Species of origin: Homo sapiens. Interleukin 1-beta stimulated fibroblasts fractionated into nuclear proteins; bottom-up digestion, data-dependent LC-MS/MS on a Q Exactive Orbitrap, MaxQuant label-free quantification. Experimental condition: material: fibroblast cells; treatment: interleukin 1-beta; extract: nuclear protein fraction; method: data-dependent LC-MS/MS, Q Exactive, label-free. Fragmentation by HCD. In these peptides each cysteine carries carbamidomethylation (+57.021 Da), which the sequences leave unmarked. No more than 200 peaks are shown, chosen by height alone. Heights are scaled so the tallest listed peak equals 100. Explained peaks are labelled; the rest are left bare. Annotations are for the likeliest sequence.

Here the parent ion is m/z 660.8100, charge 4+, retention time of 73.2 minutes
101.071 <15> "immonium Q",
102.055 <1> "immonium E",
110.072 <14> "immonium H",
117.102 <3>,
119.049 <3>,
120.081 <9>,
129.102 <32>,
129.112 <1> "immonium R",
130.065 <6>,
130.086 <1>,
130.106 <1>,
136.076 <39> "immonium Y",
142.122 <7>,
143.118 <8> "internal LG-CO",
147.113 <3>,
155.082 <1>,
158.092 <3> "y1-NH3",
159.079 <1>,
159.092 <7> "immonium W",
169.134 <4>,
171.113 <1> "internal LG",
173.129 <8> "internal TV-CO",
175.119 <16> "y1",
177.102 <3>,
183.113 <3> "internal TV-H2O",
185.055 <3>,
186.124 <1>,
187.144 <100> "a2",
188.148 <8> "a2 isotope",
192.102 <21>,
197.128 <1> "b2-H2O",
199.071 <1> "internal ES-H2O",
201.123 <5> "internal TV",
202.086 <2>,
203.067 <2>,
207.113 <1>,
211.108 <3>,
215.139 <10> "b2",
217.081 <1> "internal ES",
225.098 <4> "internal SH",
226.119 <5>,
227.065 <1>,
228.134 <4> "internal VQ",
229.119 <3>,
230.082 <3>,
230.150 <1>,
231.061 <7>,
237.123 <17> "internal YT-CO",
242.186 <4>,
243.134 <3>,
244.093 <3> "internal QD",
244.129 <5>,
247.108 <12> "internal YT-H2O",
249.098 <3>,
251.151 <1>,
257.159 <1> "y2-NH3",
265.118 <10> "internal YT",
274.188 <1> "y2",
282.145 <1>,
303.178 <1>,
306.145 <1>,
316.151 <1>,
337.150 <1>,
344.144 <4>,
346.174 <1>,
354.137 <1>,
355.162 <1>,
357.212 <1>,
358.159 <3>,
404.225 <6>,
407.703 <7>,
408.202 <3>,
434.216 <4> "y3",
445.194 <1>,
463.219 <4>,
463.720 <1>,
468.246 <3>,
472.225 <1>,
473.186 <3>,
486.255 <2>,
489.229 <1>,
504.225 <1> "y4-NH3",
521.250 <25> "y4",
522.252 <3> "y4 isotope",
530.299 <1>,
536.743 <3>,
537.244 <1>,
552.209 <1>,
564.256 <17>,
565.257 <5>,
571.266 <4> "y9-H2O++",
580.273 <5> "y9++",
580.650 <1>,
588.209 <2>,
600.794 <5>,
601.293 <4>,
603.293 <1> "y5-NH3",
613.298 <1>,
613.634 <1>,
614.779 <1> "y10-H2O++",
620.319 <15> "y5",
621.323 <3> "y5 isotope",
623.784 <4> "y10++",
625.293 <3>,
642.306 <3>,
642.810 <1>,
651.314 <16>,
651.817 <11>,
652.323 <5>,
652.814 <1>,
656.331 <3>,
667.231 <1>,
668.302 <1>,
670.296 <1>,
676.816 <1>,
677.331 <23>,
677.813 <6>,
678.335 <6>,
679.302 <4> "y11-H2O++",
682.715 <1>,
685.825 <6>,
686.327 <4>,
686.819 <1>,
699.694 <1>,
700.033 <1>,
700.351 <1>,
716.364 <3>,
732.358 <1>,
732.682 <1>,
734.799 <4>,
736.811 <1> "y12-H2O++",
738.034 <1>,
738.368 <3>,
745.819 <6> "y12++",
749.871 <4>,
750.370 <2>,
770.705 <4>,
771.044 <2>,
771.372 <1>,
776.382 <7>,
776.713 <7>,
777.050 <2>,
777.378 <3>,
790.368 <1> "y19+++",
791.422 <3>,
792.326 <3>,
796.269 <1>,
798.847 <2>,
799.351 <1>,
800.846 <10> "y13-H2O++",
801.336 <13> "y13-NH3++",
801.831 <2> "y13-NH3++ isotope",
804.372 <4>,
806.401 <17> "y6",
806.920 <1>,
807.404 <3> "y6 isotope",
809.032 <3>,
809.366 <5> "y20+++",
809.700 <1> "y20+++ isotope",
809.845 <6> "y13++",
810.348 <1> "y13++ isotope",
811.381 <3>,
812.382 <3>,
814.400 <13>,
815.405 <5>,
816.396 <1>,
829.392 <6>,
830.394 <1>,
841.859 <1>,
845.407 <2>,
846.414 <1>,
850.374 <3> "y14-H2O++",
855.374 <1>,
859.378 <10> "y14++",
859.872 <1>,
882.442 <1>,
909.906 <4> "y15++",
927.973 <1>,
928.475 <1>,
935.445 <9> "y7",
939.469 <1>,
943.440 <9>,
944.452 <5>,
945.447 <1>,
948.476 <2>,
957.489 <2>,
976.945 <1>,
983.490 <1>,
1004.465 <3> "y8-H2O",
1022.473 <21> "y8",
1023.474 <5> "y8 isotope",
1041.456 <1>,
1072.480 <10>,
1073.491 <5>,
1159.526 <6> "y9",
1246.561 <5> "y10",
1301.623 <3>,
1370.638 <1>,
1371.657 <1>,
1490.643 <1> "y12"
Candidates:
1. TLGVCKYTVQDESHSEWVSCVR | 0.99
Modified residues: only the fixed ones | Mass error: +0.0 ppm | Matched intensity: 50% | Bonds covered: 16 of 21 | Order taken from the database: T1-L2, V4-Y7, D11-E12